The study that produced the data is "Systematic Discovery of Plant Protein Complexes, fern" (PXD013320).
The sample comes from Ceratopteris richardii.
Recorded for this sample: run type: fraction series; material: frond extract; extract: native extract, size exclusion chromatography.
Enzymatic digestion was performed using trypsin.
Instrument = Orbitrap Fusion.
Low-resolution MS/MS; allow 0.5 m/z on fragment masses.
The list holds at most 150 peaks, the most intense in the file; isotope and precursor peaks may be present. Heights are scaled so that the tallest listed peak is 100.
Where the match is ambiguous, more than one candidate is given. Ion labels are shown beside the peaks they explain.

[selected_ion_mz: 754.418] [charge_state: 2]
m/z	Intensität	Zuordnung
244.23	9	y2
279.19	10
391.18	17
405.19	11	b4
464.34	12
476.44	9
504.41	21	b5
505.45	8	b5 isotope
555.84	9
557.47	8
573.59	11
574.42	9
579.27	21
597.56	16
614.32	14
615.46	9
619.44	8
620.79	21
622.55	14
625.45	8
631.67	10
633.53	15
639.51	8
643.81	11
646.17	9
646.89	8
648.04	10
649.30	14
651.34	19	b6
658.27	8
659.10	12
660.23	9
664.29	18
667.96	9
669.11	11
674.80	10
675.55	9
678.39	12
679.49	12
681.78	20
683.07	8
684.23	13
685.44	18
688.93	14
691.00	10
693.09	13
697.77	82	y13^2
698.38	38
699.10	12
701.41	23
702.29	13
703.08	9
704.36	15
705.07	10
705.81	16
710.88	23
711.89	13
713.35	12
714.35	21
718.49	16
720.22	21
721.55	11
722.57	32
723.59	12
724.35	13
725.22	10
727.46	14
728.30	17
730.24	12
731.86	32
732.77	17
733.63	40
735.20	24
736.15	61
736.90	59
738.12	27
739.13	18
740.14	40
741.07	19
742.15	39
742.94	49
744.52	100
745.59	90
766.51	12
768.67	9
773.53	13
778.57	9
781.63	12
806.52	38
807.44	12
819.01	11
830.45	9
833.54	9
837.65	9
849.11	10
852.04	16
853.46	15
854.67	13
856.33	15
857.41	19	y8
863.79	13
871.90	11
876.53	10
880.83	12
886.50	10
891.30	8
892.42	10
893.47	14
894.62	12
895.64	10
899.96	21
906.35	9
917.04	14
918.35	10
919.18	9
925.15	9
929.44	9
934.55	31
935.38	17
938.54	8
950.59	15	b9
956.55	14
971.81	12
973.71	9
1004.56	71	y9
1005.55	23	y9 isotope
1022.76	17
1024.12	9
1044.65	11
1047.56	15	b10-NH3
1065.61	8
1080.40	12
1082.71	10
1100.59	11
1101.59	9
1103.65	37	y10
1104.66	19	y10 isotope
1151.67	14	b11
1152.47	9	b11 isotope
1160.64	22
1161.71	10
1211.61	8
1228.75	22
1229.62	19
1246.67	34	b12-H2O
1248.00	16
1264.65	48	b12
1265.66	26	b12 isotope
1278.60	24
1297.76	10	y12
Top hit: IPGHVFDAINSLPK
Confidence: 0.99
Other candidates: -
Matched intensity: 18%
Cleavages seen: 8 of 13
From protein: Citrate synthase (KP509_34G074100, A0A8T2QLN8)
Taxon: Ceratopteris richardii
Residues whose order the peaks leave open: G3-H4, D7-I9, N10-S11, P13-K14